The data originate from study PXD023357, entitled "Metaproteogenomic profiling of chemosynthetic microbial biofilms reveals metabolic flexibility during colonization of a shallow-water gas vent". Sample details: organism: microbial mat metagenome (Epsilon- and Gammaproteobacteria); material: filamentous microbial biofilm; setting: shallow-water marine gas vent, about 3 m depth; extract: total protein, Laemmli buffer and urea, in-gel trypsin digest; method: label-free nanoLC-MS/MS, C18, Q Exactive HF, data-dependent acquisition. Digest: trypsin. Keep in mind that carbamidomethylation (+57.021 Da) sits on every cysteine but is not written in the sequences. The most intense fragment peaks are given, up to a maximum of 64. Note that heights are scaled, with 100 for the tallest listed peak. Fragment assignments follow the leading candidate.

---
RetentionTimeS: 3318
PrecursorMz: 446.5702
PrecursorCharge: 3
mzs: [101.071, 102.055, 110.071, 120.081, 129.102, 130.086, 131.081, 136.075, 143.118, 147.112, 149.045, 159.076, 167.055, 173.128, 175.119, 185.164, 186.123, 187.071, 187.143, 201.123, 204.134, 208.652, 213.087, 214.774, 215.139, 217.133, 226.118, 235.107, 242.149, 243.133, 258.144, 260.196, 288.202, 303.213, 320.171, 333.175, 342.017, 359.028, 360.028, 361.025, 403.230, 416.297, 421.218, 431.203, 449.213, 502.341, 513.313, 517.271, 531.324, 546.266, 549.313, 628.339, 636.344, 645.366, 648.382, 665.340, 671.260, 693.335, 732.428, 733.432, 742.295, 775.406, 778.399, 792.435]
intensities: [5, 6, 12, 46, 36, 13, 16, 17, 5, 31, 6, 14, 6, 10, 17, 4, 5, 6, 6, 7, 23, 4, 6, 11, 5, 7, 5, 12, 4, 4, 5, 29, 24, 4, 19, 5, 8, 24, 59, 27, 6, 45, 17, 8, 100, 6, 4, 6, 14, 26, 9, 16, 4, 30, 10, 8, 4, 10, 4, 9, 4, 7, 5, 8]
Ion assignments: 102.06 Imm-E; 120.08 Imm-F; 129.10 y1-H2O; 130.09 y1-NH3; 136.08 Imm-Y; 147.11 y1; 208.65 y3^2; 303.21 y2; 320.17 b2; 416.30 y3; 421.22 a3; 431.20 b3-H2O; 449.21 b3; 513.31 y4-H2O; 531.32 y4; 546.27 b4; 628.34 y5-NH3; 645.37 y5; 665.34 a5; 693.34 b5; 775.41 y6-NH3; 792.44 y6
Peptide matches:
#1 RYEPFNDIRK [0.99]
PTMs: none
Chemical formula: C60H92N18O17
Intensity explained: 51%
Cleavages seen: 8 of 9
Neutral mass: 1336.689 Da